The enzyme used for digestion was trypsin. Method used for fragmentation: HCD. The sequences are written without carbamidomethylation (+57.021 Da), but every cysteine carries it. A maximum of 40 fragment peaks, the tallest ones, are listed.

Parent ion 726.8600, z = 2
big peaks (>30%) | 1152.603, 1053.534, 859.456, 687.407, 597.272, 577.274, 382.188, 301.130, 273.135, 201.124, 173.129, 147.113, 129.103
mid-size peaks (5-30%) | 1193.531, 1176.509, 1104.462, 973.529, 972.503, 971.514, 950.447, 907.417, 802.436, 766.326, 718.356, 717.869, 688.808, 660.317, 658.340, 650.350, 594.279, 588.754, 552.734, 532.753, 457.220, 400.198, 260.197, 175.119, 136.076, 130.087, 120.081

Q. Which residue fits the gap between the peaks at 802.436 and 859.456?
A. The observed gap, 57.020, agrees with the residue mass of glycine (G), 57.021.

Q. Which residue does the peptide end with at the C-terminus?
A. Lysine (K)

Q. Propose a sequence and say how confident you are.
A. HYVGHGN(+0.98)AINELK, high

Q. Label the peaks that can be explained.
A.
129.103,y1-H2O+
130.087,y1-NH3+
136.076,Imm-Y
147.113,y1+
260.197,y2+
273.135,a2+
301.130,b2+
382.188,b3-H2O+
400.198,b3+
457.220,b4+
532.753,b10++
588.754,b11-NH3++
594.279,b5+
597.272,b11++
658.340,y12++
687.407,y6+
718.356,parent-NH3++
766.326,b7+
802.436,y7+
859.456,y8+
950.447,b9+
1053.534,y10+
1152.603,y11+
1176.509,b11-NH3+
1193.531,b11+

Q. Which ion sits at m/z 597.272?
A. The peak at m/z 597.272 is the ion b11++, which here means the first 11 residues (HYVGHGNAINE), charge 2+.

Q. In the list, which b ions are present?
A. b2, b3, b4, b5, b7, b9, b10 and b11.

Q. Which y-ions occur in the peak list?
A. y1, y2, y6, y7, y8, y10, y11 and y12.

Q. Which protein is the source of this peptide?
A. Polycomb protein EED (EED, O75530), residues 185 to 197.